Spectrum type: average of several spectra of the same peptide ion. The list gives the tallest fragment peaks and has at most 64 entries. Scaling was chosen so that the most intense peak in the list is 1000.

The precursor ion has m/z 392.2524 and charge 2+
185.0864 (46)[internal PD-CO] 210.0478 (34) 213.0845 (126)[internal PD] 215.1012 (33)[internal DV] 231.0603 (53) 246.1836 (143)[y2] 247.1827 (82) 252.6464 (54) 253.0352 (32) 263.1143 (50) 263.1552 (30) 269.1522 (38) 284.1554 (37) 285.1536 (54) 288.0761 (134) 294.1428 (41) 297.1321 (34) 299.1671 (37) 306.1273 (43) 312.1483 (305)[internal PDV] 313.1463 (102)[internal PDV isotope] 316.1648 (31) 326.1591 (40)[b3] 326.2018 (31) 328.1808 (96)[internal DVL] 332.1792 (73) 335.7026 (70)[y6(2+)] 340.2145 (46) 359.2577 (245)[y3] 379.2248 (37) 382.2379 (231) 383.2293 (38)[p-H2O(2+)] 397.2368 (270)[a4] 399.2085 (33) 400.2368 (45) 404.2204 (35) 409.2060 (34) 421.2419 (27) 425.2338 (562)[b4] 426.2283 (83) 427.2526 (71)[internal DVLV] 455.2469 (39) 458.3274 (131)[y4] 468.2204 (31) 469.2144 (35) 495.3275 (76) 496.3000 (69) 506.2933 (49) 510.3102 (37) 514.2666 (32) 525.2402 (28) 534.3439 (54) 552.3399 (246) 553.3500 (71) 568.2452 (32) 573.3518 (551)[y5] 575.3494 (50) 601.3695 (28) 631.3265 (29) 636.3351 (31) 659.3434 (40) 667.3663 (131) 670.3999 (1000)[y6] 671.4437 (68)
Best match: IPDVLVK
Match probability: 98%
Mods: none
Share of listed intensity explained: 59%
Bond coverage: 5 of 6

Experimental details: The sample under study is from Zea mays. Acquired with CID fragmentation.